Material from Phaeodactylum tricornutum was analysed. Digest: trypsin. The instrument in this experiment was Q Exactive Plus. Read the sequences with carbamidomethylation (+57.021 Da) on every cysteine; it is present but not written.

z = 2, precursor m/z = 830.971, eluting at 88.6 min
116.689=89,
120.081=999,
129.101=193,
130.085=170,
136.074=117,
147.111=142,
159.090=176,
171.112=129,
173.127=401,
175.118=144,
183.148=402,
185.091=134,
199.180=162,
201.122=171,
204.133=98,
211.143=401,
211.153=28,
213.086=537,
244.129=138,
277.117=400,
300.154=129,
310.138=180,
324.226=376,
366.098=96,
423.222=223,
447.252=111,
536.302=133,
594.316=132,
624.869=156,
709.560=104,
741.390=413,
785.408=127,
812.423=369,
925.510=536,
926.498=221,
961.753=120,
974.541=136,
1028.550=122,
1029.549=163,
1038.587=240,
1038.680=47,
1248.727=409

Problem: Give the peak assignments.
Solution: 147.11 (y1 +K), 447.25 (y4 +TQA), 594.32 (y5 +F), 741.39 (y6 +F), 812.42 (y7 +A), 925.51 (y8 +L), 1038.59 (y9 +L), 1248.73 (y11 +PL), 624.87 (y11(2+)), 201.12 (b2 +SL), 129.10 (y1-18), 130.09 (y1-17), 173.13 (a2), 183.15 (int. LP-28), 185.09 (int. PD-28), 211.14 (int. LP), 213.09 (int. PD), 310.14 (int. PDP), 324.23 (int. PLL), 423.22 (int. LPDP), 536.30 (int. PDPLL), 120.08 (imm. F)

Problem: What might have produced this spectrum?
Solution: SLPDPLLLAFFTQAK
Conf.: confident

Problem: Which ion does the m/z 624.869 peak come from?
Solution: Peak at m/z 624.869, assigned y11(2+): the last 11 residues (PLLLAFFTQAK), charge 2+.

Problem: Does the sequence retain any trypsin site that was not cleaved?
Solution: No missed sites.

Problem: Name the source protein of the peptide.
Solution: Uncharacterized protein (PTTT1_LOCUS25686, A0A8J9SX83), residues 7 to 21.

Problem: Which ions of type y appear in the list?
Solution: y1, y4, y5, y6, y7, y8, y9 and y11.